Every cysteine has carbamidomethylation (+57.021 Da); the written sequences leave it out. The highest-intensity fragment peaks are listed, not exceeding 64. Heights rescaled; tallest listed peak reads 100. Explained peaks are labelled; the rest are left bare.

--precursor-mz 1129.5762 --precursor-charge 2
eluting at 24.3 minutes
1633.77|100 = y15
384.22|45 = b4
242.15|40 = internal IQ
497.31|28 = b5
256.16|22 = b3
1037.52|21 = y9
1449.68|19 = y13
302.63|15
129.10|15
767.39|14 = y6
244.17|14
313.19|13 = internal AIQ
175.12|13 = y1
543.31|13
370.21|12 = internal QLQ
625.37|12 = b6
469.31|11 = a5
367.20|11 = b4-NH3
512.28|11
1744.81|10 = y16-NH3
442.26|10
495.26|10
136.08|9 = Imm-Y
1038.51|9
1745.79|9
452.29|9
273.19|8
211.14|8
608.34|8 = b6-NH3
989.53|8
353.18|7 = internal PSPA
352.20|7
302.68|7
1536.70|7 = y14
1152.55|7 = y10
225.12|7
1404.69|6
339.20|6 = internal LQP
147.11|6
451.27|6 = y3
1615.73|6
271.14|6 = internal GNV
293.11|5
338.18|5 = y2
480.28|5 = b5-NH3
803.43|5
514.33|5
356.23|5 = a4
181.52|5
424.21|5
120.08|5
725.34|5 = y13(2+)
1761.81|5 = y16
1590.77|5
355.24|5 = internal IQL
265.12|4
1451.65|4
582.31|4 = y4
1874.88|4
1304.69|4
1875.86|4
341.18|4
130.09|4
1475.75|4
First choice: AAIQLQPSPAEDGNVGQMLYR (strong)
Molecular formula: C97H156N28O32S; Calculated monoisotopic mass: 2257.1161 Da; Explained intensity: 65%; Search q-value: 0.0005; From protein: AB hydrolase-1 domain-containing protein (LOC100826721, I1J2I2); Position in protein: 85-105; Protein's organism: Brachypodium distachyon; Neutral mass: 2257.138 Da

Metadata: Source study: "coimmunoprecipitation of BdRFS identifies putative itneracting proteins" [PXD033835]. Origin (species): Brachypodium distachyon. Sample conditions: material: leaf; health: healthy; extract: co-immunoprecipitation eluate, in-gel trypsin digest. Protease used: trypsin. Spectra were recorded on Q Exactive HF using HCD fragmentation.